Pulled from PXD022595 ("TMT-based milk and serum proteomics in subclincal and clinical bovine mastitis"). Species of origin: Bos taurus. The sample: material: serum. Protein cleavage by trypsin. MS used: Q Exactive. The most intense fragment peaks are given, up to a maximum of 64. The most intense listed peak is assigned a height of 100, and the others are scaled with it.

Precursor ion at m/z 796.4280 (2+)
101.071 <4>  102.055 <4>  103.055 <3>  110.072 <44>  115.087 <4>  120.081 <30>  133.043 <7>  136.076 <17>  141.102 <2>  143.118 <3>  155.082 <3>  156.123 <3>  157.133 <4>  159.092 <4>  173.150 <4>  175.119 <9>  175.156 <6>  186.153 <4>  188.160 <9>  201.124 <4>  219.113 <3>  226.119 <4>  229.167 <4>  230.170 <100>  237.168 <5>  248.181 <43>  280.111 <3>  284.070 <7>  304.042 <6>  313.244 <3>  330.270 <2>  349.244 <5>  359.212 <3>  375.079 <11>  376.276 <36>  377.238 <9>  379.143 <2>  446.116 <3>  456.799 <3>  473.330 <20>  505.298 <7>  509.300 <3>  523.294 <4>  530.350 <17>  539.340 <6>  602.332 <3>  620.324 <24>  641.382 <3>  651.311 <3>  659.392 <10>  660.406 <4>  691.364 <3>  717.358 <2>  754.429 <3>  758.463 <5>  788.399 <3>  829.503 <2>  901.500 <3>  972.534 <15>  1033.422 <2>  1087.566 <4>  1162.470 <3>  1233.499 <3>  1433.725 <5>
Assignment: (tmt)-FQN(deam)AFSQYK(tmt) (secure)
PTMs: a TMT 6/10/11-plex tag on the N-terminus, deamidation on N3 and a TMT 6/10/11-plex tag on K9 | Monoisotopic mass: 1590.8448 Da | Share of listed intensity explained: 46% | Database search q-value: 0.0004 | Precursor neutral mass: 1590.841 Da | Residues whose order the peaks leave open: S6-Q7
Fragment assignments:
- Imm-Q, 101.071
- Imm-F, 120.081
- Imm-Y, 136.076
- tag ion, 230.170
- a1, 349.244
- y1, 376.276
- b1, 377.238
- b2, 505.298
- y2, 539.340
- b3, 620.324
- b4, 691.364
- y4, 754.429
- y5, 901.500
- y6, 972.534
- y7, 1087.566